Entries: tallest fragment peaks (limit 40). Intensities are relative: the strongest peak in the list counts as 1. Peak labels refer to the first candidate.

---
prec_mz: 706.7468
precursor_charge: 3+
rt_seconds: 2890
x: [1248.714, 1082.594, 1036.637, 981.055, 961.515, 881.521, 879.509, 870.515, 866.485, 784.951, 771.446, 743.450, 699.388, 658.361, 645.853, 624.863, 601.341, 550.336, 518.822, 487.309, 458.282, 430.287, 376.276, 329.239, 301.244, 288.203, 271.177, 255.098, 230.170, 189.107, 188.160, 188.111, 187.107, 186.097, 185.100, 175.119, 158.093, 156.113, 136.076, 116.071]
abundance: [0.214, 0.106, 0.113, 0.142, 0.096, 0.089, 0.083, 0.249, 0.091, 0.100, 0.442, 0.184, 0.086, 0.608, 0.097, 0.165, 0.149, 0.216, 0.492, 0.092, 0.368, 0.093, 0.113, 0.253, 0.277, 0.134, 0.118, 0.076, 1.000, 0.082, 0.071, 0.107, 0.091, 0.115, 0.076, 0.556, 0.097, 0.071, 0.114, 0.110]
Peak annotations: y1 at 175.119, y2 at 288.203, y4 at 550.336, y6 at 1036.637, y6^2 at 518.822, y8 at 1248.714, y8^2 at 624.863, b1 at 329.239, b2 at 458.282, b3 at 601.341, b4 at 658.361, b5 at 771.446, b6 at 870.515, b8 at 1082.594, b10^2 at 784.951, b11^2 at 866.485, y1-NH3 at 158.093, y2-NH3 at 271.177, a1 at 301.244, a2 at 430.287, a5 at 743.450, int K(tmt)E at 487.309, int PDK(tmt)E at 699.388, int PDK(tmt)EYV at 961.515, immonium Y at 136.076, whole tag at 230.170
Likeliest peptide: (tmt)-VEE(me)GIVPDK(tmt)EYVLR - 90%
Monoisotopic mass: 2117.2138 Da
Precursor error: +2.2 ppm
Share of listed intensity explained: 83%
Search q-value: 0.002
Protein's organism: Mus musculus
Precursor neutral mass: 2117.219 Da
Residues the ladder does not order: P7-D8, K9-E10

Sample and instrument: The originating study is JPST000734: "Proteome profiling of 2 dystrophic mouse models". The sample derives from Mus musculus. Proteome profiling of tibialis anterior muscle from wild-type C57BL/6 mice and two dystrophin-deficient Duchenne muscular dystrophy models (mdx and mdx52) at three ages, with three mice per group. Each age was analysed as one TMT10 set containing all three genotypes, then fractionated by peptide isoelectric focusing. Experimental condition: strain: C57BL/6 background; material: tibialis anterior muscle; health: mixed: healthy and Duchenne muscular dystrophy models; time: 16 weeks of age; multiplexed genotypes: wild type, mdx, mdx52 (3 mice each); fraction: IEF fraction 59. The digesting enzyme was trypsin. How were the spectra acquired? On Q Exactive, using HCD.